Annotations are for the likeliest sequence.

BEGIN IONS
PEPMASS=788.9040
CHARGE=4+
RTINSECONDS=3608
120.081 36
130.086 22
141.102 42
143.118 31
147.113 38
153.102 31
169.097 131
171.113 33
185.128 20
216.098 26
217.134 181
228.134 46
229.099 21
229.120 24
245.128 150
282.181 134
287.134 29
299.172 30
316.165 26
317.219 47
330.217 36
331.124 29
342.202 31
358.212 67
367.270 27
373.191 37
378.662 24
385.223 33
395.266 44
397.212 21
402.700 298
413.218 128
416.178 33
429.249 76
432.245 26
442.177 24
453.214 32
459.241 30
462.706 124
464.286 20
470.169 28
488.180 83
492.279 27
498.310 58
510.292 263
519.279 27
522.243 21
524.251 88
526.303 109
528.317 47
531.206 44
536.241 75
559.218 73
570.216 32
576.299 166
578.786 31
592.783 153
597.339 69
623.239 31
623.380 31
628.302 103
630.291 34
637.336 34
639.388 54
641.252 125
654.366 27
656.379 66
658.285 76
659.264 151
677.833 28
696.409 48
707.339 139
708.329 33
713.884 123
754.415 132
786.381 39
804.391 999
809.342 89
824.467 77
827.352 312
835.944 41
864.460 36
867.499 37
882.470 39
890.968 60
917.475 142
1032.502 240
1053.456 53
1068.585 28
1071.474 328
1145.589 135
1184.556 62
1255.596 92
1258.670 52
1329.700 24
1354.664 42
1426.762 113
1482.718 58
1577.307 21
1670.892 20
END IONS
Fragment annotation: 120.081 = imm F, 130.086 = y1-NH3, 141.102 = int. AP-CO, 143.118 = int. AV-CO, 147.113 = y1, 169.097 = int. AP, 171.113 = int. AV, 185.128 = int. IA, 216.098 = b3, 217.134 = int. PF-CO, 228.134 = int. VQ, 229.099 = int. PM, 229.120 = int. LD, 245.128 = int. PF, 282.181 = int. PAL, 287.134 = b4, 299.172 = int. AVQ, 316.165 = int. APF, 317.219 = y3, 331.124 = int. GSDA, 342.202 = int. LLD, 358.212 = int. PFI, 395.266 = int. PALL, 402.700 = y8++, 413.218 = int. PAPF, 416.178 = b5, 429.249 = int. APFI, 432.245 = y4, 459.241 = y9++, 488.180 = int. PMGSD, 510.292 = int. PALLD, 519.279 = y5, 526.303 = int. PAPFI, 528.317 = int. PFIAV, 531.206 = b6, 559.218 = int. PMGSDA, 570.216 = b7-H2O, 576.299 = y6, 597.339 = int. PAPFIA, 623.380 = int. PALLDL, 639.388 = int. PFPALL, 641.252 = b8-H2O, 656.379 = int. PFIAVQ, 659.264 = b8, 707.339 = y7, 713.884 = y14++, 786.381 = y8-H2O, 804.391 = y8, 809.342 = b10-H2O, 827.352 = b10, 835.944 = y16++, 890.968 = y17-H2O++, 917.475 = y9, 1032.502 = y10, 1053.456 = b12-H2O, 1071.474 = b12, 1145.589 = y11, 1184.556 = b13, 1255.596 = b14, 1258.670 = y12, 1329.700 = y13, 1354.664 = b15, 1426.762 = y14, 1482.718 = b16, 1670.892 = y16
Leading candidate: TGGAEDGAPAPFIAVQPFPALLDLPMGSDAVK - very high, 99%
Modified residues: none
Chemical formula: C143H222N34O44S
Calculated monoisotopic mass: 3151.5900 Da
Explained intensity: 79%
Bonds covered: 24 of 31
Protein: RCC1 domain-containing protein 1 (RCCD1, A6NED2)
Residues: 273-304
Organism: Homo sapiens
Order taken from the database: T1-G3, G7-A8, P9-A10, P11-F12, P17-F18, A30-V31

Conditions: This sample is of Homo sapiens origin. The peptides come from proteins digested with trypsin. Fragmentation: HCD.